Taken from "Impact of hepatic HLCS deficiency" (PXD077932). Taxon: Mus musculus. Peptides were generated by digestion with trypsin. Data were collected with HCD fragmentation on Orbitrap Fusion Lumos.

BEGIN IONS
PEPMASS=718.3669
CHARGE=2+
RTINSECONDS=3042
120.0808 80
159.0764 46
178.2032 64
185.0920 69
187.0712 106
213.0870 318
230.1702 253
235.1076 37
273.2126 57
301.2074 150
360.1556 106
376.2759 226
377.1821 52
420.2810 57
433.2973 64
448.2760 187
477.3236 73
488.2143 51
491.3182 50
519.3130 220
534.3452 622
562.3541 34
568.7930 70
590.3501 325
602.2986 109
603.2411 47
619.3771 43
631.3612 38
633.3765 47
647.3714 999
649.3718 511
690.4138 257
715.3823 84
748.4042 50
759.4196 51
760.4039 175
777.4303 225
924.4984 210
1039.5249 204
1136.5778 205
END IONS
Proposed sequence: GELPDFQDGTK[TMT6plex] (confident, 99%)
Modified residues: a TMT 6/10/11-plex tag on K11 | Elemental formula: C60[13C]4H99N14[15N]O22 | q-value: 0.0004 | Protein: AH receptor-interacting protein (Aip, O08915) | Protein's organism: Mus musculus | Observed mass: 1434.719 Da
Fragment assignments: imm. F = 120.08; a2 = 159.08; internal-PD-CO = 185.09; b2 = 187.07; internal-PD = 213.09; cleaved tag = 230.17; internal-PDF = 360.16; y1 = 376.28; y2 = 477.32; internal-PDFQ = 488.21; y3 = 534.35; y8++ = 568.79; internal-PDFQD = 603.24; y4-H2O = 631.36; y4 = 649.37; y5-H2O = 759.42; y5-NH3 = 760.40; y5 = 777.43; y6 = 924.50; y7 = 1039.52; y8 = 1136.58